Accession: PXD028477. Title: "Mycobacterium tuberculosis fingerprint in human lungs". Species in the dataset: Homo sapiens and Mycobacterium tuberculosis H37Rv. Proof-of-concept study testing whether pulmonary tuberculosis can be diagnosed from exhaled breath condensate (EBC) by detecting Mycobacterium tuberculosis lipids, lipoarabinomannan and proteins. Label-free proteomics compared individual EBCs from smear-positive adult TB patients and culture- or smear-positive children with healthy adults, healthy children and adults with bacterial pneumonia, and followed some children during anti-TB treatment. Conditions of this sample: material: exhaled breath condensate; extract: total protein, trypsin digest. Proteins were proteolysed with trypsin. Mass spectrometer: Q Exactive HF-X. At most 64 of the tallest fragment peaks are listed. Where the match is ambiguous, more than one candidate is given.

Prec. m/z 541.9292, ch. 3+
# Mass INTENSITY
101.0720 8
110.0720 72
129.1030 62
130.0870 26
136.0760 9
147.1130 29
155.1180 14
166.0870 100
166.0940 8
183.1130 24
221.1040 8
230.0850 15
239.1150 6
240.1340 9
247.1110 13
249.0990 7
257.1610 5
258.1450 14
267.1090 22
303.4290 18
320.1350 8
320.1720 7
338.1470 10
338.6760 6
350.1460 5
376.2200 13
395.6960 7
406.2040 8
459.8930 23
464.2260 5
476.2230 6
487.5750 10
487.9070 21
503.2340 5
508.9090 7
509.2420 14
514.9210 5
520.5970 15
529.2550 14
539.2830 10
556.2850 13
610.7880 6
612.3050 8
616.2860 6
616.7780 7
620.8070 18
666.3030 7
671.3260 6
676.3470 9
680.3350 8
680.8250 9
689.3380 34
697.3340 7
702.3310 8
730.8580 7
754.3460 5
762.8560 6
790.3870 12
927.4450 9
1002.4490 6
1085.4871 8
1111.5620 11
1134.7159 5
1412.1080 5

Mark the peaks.
immonium H (110.0720); y1-H2O (129.1030); y11 2+ (689.3380); y1 (147.1130); y1-NH3 (130.0870); b2-CH4SO (183.1130); y11 3+ (459.8930); internal HE (267.1090); y10 2+ (620.8070); precursor-CH4SO 3+ (520.5970); y2-NH3 (258.1450); y9 2+ (556.2850); b2 (247.1110); y3 (376.2200); y6 (790.3870); y9 (1111.5620); y4 (539.2830); internal HEA (338.1470); y7 (927.4450); immonium Y (136.0760); y11-NH3 2+ (680.8250); y5 (676.3470); immonium Q (101.0720); internal HEA-H2O (320.1350); y11-H2O 2+ (680.3350); b9 (1085.4871); b3-CH4SO (320.1720); y12-CH4SO 2+ (730.8580); b6 (697.3340); y6 2+ (395.6960); b11-H2O 2+ (666.3030); y12 3+ (508.9090); internal HE-H2O (249.0990); y12 2+ (762.8560); internal HE-CO (239.1150); y5 2+ (338.6760); y2-H2O (257.1610); y7 2+ (464.2260); y12-NH3 2+ (754.3460)

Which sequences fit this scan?
VM[+15.9949]HEALHNHYTQK (99%)